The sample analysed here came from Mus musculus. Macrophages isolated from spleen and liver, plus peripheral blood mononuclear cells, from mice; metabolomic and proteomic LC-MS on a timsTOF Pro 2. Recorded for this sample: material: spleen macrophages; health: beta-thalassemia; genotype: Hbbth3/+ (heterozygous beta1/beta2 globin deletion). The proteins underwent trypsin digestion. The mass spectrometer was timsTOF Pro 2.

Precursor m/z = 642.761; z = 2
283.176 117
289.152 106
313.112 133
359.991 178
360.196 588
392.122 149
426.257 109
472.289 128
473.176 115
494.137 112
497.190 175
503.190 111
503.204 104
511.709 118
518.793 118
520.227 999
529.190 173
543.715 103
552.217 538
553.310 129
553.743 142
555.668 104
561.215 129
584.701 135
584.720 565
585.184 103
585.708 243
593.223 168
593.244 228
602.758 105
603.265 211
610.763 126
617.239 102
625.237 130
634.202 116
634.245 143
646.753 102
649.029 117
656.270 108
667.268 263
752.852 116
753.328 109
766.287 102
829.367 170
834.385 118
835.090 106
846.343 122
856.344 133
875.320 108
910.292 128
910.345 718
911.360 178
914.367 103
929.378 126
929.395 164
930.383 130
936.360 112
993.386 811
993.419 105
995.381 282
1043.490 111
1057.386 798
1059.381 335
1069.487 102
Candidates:
1. VQM[Oxidation]DQM[Oxidation]C[Carbamidomethyl]ANR 0.99
PTMs: oxidation on M3, oxidation on M6 and carbamidomethylation on C7; Elemental formula: C47H81N17O19S3; Theoretical neutral mass: 1283.5057 Da; Bonds covered: 6 of 9; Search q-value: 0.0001; Source protein: Cathepsin G (Ctsg, P28293); Location: 166-175; Taxon: Mus musculus; Observed mass: 1283.507 Da; Residues whose order the peaks leave open: D4-Q5, A8-R10
Annotated peaks: {"360.20": "y3", "473.18": "b4-NH3", "503.20": "y4-NH3", "520.23": "y4", "529.19": "y8^2", "584.72": "y9-NH3^2", "593.22": "y9^2", "603.27": "y5-CH4SO", "634.25": "p-NH3^2", "667.27": "y5", "846.34": "y7-CH4SO", "910.35": "y7", "993.39": "y8-CH4SO", "1057.39": "y8"}